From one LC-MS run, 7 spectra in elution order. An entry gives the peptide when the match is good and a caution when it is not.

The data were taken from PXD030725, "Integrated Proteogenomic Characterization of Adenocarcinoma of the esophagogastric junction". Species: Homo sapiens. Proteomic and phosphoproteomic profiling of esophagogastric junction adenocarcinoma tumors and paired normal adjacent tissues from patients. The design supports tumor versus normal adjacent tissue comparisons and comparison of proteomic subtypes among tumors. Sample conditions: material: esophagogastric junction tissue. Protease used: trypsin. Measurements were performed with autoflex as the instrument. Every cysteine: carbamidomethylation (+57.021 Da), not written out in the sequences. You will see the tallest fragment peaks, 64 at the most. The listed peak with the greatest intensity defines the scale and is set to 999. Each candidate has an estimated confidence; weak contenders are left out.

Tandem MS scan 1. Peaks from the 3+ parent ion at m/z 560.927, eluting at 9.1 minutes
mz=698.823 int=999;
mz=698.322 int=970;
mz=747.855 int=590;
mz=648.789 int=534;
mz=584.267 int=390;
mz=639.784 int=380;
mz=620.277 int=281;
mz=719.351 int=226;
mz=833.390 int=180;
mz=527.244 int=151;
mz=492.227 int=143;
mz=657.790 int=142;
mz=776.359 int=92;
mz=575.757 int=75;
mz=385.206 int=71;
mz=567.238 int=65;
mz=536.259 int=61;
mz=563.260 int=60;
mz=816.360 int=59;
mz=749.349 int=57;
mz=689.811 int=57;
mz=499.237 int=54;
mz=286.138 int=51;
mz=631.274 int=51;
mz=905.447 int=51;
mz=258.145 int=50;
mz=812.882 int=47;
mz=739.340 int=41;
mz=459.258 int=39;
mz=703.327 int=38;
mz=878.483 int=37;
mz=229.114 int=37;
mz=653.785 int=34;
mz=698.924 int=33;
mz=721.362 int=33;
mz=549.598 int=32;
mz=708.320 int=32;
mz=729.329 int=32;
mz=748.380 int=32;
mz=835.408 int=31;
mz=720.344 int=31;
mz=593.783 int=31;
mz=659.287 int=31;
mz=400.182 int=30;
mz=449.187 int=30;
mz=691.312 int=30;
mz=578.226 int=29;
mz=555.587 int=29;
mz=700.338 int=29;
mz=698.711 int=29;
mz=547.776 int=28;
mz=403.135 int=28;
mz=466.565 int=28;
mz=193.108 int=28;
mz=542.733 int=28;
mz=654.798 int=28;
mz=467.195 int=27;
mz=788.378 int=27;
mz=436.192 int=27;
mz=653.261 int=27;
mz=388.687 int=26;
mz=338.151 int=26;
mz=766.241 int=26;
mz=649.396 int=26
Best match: GEVVENT[-18.0106]HNVGAGGCAK
Estimated confidence: 85%
Calculated mass: 1679.7686 Da
Cleavages seen: 10 of 16
Assignments: 492.227 y5 | 563.260 y6 | 620.277 y7 | 719.351 y8 | 833.390 y9 | 527.244 y11^2 | 584.267 y12^2 | 648.789 y13^2 | 698.322 y14^2 | 747.855 y15^2 | 286.138 b3 | 385.206 b4 | 816.360 y9-17 | 575.757 y12-17^2 | 639.784 y13-18^2 | 689.811 y14-17^2 | 739.340 y15-17^2 | 258.145 a3 | 449.187 NT[-18.0106]HN internal | 698.823 y14^2 13C

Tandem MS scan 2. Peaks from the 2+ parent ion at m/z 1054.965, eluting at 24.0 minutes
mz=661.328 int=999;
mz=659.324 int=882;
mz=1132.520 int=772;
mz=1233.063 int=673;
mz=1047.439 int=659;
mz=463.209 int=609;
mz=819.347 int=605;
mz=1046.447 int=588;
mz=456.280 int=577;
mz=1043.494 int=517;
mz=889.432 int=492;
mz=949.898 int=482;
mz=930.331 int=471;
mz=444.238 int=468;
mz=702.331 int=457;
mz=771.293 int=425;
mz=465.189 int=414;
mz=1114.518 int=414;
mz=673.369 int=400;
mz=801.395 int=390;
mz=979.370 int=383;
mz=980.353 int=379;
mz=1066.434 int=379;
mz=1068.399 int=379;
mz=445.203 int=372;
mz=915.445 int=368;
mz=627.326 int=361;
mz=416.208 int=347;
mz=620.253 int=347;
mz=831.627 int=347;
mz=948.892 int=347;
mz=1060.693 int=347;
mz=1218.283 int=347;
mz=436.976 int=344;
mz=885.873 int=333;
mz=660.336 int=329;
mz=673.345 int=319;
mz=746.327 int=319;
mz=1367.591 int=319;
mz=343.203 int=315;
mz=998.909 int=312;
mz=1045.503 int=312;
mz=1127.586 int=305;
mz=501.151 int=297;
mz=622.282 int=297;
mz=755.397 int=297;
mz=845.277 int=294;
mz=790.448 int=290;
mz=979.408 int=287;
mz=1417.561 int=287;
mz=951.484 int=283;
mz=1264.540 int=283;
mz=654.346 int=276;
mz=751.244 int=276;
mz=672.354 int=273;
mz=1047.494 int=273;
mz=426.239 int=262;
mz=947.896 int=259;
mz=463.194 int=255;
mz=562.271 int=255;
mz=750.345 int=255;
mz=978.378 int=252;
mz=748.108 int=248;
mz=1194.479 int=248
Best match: ITQLTDENQSCCPVCQR
Estimated confidence: 99%
Calculated mass: 2107.9085 Da
Cleavages seen: 12 of 16
Assignments: 463.209 y3 | 562.271 y4 | 659.324 y5 | 819.347 y6 | 979.408 y7 | 1066.434 y8 | 1194.479 y9 | 947.896 y15^2 | 343.203 b3 | 456.280 b4 | 672.354 b6 | 801.395 b7 | 915.445 b8 | 1043.494 b9 | 654.346 b6-18 | 1046.447 precursor-17^2

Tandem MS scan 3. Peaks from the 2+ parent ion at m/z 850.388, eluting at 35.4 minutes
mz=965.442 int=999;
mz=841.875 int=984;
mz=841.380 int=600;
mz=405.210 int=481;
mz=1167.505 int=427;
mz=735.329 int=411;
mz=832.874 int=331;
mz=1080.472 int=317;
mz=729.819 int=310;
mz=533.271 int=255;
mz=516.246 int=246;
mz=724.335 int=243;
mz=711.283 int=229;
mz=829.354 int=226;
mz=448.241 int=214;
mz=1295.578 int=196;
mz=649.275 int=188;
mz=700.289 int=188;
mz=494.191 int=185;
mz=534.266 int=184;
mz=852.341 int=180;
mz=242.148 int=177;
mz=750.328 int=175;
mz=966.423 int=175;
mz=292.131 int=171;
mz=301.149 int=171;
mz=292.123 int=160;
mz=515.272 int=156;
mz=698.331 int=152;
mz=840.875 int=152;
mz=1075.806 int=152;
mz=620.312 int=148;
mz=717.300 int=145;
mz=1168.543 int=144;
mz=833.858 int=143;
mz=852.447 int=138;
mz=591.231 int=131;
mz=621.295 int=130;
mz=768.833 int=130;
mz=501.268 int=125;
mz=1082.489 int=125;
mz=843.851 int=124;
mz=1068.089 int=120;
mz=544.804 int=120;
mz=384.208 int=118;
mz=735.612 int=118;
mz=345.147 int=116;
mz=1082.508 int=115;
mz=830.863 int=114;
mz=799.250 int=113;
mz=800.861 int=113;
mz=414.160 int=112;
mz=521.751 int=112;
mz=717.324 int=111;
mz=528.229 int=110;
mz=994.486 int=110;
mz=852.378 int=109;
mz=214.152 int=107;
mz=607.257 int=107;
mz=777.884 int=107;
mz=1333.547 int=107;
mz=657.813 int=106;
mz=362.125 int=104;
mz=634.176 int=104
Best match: QLYQSDPSGNYGGWK
Estimated confidence: 80%
Assignments: 724.335 y6 | 965.442 y9 | 1080.472 y10 | 1167.505 y11 | 1295.578 y12 | 729.819 y13^2 | 242.148 b2 | 405.210 b3 | 533.271 b4 | 620.312 b5 | 735.329 b6 | 516.246 b4-17 | 717.324 b6-18 | 214.152 a2 | 841.380 precursor-18^2 | 841.875 precursor-17^2 | 292.131 YQ internal | 494.191 YQSD internal

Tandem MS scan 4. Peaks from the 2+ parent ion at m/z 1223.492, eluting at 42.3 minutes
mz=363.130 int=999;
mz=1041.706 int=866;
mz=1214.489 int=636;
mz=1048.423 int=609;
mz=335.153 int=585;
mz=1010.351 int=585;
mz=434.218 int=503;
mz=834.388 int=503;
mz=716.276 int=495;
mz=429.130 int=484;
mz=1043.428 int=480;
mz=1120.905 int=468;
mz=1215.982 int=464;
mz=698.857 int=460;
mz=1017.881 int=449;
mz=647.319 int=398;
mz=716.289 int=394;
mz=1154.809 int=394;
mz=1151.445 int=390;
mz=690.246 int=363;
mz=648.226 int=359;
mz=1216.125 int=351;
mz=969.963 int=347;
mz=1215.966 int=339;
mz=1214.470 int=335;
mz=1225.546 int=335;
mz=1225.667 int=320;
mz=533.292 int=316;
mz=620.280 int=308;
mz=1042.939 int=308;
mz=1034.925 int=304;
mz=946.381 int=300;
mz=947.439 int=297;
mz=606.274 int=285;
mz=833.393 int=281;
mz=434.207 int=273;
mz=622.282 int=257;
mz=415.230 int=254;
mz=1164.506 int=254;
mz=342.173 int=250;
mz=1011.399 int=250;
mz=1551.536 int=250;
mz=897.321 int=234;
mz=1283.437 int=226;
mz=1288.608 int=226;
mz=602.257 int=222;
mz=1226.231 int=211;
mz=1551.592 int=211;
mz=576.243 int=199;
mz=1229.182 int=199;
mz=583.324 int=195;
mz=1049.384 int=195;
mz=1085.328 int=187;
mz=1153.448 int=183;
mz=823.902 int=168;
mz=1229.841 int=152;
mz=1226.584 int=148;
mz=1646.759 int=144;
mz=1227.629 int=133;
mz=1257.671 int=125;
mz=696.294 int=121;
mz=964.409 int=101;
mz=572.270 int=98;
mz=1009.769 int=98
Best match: GSW[+31.9898]GTVCDDSWDTNDANVVCR
Estimated confidence: 40%
Assignments: 335.153 y2 | 434.218 y3 | 533.292 y4 | 833.393 y7 | 947.439 y8 | 1151.445 y19^2 | 363.130 b3 | 1010.351 b9 | 602.257 b6-18 | 1214.489 precursor-18^2

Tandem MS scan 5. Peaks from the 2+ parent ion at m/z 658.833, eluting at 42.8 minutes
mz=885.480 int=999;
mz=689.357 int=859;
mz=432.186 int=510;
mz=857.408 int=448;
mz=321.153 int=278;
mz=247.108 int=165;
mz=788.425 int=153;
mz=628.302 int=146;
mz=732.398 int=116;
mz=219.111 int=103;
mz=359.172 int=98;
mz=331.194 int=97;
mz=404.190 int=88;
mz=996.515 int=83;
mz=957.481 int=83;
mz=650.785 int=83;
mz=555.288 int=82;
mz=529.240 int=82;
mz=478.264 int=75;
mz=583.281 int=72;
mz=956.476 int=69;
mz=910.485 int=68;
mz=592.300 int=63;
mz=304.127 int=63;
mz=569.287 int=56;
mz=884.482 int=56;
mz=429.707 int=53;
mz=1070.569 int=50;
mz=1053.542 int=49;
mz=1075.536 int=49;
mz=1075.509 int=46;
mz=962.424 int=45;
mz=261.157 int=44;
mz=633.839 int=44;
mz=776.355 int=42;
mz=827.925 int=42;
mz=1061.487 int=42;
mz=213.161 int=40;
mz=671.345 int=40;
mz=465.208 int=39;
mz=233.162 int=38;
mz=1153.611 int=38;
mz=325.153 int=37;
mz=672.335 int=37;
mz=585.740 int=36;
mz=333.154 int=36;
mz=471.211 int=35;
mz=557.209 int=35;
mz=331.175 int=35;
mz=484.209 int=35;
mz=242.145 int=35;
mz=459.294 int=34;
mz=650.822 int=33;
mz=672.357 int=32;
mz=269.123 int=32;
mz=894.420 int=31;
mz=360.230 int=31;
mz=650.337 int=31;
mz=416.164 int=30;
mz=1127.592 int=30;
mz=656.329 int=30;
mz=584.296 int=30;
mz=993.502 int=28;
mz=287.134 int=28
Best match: [+26.0157]-YGGQPVPNFPSK
Estimated confidence: 90%
Calculated mass: 1315.6561 Da
Cleavages seen: 9 of 11
Assignments: 331.194 y3 | 478.264 y4 | 592.300 y5 | 689.357 y6 | 788.425 y7 | 885.480 y8 | 1070.569 y10 | 1127.592 y11 | 247.108 b2 | 304.127 b3 | 432.186 b4 | 529.240 b5 | 628.302 b6 | 671.345 y6-18 | 672.335 y6-17 | 996.515 y9-17 | 1053.542 y10-17 | 555.288 y11-18^2 | 219.111 a2 | 404.190 a4 | 359.172 PNF internal

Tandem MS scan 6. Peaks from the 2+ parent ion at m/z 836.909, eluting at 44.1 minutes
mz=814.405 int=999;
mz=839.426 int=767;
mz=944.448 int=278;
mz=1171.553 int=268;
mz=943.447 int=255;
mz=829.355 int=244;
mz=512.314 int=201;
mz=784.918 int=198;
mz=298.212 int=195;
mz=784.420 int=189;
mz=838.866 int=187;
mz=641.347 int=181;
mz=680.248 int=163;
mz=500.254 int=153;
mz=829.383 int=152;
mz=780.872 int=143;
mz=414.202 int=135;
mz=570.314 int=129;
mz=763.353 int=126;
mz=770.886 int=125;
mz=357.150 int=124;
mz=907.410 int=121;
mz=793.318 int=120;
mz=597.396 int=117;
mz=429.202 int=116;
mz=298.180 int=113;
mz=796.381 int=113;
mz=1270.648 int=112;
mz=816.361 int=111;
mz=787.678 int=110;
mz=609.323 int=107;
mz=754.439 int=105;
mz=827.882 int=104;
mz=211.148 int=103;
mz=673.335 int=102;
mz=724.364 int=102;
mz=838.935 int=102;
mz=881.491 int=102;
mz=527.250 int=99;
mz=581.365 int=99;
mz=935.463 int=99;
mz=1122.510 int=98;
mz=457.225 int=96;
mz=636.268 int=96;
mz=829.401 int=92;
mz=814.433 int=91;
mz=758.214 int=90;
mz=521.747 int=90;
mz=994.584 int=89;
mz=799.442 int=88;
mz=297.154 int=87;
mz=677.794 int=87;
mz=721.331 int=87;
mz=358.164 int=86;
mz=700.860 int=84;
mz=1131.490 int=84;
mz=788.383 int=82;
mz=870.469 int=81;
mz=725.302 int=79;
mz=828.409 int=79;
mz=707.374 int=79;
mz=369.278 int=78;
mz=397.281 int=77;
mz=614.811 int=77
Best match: LPTVNNQLIYCHSN
Estimated confidence: 65%
Assignments: 357.150 y3 | 680.248 y5 | 793.318 y6 | 211.148 b2 | 770.886 b13^2 | 1131.490 y9-17 | 828.409 precursor-17^2

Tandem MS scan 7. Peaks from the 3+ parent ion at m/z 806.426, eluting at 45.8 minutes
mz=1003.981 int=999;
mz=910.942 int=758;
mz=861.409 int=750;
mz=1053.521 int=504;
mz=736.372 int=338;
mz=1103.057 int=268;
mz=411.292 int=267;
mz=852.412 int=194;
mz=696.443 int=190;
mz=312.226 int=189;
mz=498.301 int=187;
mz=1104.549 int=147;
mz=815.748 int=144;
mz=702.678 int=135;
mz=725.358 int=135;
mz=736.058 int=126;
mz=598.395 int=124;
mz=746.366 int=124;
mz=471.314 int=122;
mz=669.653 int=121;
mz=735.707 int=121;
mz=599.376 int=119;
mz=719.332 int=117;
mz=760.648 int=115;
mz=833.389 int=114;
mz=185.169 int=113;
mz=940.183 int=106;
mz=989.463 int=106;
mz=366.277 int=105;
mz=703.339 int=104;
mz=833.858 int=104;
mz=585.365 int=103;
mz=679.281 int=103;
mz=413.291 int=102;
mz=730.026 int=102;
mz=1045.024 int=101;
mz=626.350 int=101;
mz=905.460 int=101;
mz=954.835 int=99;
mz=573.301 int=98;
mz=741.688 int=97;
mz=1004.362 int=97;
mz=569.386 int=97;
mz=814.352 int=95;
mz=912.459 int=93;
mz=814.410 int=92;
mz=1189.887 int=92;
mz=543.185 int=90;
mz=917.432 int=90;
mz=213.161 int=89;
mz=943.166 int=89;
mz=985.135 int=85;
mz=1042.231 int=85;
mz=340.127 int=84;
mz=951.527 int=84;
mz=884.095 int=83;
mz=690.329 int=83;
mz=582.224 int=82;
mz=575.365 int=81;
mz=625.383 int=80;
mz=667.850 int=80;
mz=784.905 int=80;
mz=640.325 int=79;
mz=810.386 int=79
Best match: IVVVWVGTNN[+0.9840]HGHTAEQVTGGIK
Estimated confidence: 30%
Alternative assignments: IVVVWVGTN[+0.9840]NHGHTAEQVTGGIK, probability 5%
Assignments (first sequence): 667.850 y13^2 | 725.358 y14^2 | 861.409 y17^2 | 910.942 y18^2 | 1003.981 y19^2 | 1053.521 y20^2 | 702.678 y20^3 | 1103.057 y21^2 | 735.707 y21^3 | 213.161 b2 | 312.226 b3 | 411.292 b4 | 696.443 b6 | 852.412 y17-18^2 | 1045.024 y20-17^2 | 951.527 b9-17 | 784.905 b15-18^2